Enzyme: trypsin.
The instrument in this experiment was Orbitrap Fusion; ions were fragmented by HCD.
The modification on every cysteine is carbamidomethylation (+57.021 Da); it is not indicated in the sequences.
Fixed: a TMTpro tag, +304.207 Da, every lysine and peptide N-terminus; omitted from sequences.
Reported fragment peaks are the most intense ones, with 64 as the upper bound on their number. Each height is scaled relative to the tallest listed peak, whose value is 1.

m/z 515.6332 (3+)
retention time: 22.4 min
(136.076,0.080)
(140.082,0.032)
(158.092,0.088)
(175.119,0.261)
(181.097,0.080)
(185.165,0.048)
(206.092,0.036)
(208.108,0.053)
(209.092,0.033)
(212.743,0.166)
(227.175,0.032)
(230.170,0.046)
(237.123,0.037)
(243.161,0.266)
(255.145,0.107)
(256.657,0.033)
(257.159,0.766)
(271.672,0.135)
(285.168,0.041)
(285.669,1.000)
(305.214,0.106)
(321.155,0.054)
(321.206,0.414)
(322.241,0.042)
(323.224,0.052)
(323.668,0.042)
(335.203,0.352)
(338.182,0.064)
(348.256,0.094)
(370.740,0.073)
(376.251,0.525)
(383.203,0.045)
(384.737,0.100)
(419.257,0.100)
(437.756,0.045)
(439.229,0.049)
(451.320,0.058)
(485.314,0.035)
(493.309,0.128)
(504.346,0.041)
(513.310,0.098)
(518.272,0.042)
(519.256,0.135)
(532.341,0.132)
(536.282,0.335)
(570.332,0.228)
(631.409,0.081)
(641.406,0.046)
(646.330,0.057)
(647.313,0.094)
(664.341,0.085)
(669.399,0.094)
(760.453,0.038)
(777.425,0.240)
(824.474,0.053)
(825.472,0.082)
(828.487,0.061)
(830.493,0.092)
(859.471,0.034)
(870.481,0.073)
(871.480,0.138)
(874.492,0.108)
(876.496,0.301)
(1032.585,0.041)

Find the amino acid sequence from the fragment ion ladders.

Precursor record: m/z 515.6332 | charge 3+ | neutral mass 1543.878 Da.

Here is the y series, read from the C-terminus and starting from water plus a proton (19.018):
y1 175.119: +156.101 = R
y2 338.182: +163.063 = Y
y3 439.229: +101.047 = T
y4 536.282: +97.053 = P
y5 664.341: +128.059 = Q
y6 777.425: +113.084 = L/I
y7 876.496: +99.071 = V
y 1032.585: +156.089 = possibly R, or G + V
What is left from the last y ion to MH+: 512.30 = possibly A + H, after taking off the terminal +304.21

Beginning at a proton (1.007), read the b ions from the N-terminus:
b1 376.251: +375.244 = A with the terminal +304.21
b2 513.310: +137.059 = H
b3 570.332: +57.022 = G
b4 669.399: +99.067 = V

Match = AHGVVIQPTYR, mass (calc.) = 1543.880 Da. The masses do not tell L from I, so that choice is not read from the ladders.

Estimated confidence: near certain
Peak assignments:
mz,ion
175.119,y1
338.182,y2
439.229,y3
536.282,y4
664.341,y5
777.425,y6
876.496,y7
1032.585,y9
376.251,b1
513.310,b2
257.159,b2++
570.332,b3
285.669,b3++
669.399,b4
335.203,b4++
384.737,b5++
158.092,y1-NH3
321.155,y2-NH3
518.272,y4-H2O
519.256,y4-NH3
646.330,y5-H2O
647.313,y5-NH3
323.668,y5-H2O++
859.471,y7-NH3
348.256,a1
485.314,a2
641.406,a4
136.076,Y immonium
305.214,intact tag